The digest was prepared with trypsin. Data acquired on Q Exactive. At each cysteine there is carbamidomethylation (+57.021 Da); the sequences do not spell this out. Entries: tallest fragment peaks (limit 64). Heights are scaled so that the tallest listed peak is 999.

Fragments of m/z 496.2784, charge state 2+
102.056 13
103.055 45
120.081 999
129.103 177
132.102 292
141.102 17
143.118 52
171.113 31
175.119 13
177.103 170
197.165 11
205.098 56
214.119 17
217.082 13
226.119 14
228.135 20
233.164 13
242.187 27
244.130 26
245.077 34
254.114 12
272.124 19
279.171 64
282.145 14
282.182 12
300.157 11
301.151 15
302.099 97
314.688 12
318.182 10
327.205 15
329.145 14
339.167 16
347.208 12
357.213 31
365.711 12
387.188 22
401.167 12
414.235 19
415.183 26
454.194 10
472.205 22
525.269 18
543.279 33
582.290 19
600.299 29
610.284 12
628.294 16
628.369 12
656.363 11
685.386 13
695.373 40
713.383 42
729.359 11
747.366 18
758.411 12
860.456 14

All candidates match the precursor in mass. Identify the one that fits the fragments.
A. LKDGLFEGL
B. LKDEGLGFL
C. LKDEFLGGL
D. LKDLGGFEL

B, which is LKDEGLGFL. Totals of matched b and y ions: 5 for A, 8 for B, 4 for C and 4 for D.

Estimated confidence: 98%
Fragment matches:
imm(F)	120.081
y1	132.102
internal GF-CO	177.103
internal DEG	302.099
y2	279.171
internal GF	205.098
internal GL-CO	143.118
b7	713.383
b7-H2O	695.373
internal DE	245.077
b5	543.279
internal GL	171.113
b3	357.213
b2	242.187
internal KD	244.130
internal DEGL	415.183
internal GLG	228.135
b5-H2O	525.269
b8	860.456
internal EGL-H2O	282.145
imm(E)	102.056
a7	685.386
internal DE-CO	217.082
a6	628.369
b6	656.363
internal EGL	300.157
y3-H2O	318.182